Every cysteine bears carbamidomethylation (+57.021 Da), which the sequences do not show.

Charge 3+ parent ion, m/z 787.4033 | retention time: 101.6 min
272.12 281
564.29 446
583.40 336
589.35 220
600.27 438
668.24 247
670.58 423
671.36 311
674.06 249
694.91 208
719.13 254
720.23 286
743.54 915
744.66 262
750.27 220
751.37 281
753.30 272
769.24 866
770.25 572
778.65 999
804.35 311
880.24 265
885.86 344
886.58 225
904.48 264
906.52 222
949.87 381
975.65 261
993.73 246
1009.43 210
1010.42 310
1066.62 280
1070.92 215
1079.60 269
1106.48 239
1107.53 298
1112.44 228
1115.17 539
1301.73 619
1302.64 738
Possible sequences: {"IINEISPAANTALEGLYQSGDAL": "tentative, 60%"}
Fragment matches:
583.40,b5
589.35,b12-H2O^2+
670.58,b6
753.30,y7
804.35,b16^2+
885.86,b17^2+
906.52,y9-NH3
949.87,b18^2+
993.73,b19^2+
1070.92,b21-H2O^2+
1079.60,b21^2+
1115.17,b22^2+

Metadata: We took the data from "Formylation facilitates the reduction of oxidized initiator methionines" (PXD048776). The origin of the sample is Escherichia coli. Recorded for this sample: method: C18 nanoLC, Orbitrap Fusion Lumos, positive mode, DDA CID. Enzymatic digestion was performed using trypsin. Fragmented using CID. Low-resolution MS/MS; allow 0.5 m/z on fragment masses.